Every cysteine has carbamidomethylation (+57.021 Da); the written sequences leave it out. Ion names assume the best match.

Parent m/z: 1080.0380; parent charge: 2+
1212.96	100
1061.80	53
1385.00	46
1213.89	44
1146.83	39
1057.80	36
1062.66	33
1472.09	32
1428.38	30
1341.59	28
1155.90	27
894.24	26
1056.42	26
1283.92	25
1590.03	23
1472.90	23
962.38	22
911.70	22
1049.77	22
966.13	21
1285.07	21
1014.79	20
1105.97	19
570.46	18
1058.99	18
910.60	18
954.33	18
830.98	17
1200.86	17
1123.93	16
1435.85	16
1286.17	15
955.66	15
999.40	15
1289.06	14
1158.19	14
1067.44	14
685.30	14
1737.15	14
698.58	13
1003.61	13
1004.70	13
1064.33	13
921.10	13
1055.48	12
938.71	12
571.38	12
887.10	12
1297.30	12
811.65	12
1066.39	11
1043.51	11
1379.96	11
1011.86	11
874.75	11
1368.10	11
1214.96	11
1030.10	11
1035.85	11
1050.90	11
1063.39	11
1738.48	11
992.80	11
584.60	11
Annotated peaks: y4 = 570.46, y5 +Q = 698.58, y6 +I = 811.65, y9 +NMV = 1155.90, y10 +G = 1212.96, y11 +A = 1283.92, y12 +T = 1385.00, y13 +S = 1472.09, b16 = 1590.03, b17 +F = 1737.15, y10 iso1 = 1213.89, y11 iso1 = 1285.07, y13 iso1 = 1472.90
Putative peptide: DGSVESLSTAGNMVIQFLYK [99%]
Precursor mass error: -0.1 ppm
Explained intensity: 31%
Cleavages seen: 9 of 19

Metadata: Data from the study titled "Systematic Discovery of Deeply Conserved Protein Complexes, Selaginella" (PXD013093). organism=Selaginella moellendorffii. Experimental condition: run type: fraction series; material: green tissue; extract: native protein extract, size exclusion chromatography; fraction: SEC fraction 33. Enzymatic digestion was performed using trypsin. Note that the instrument was Orbitrap Fusion Lumos. Expect fragment mass errors of up to 0.5 m/z.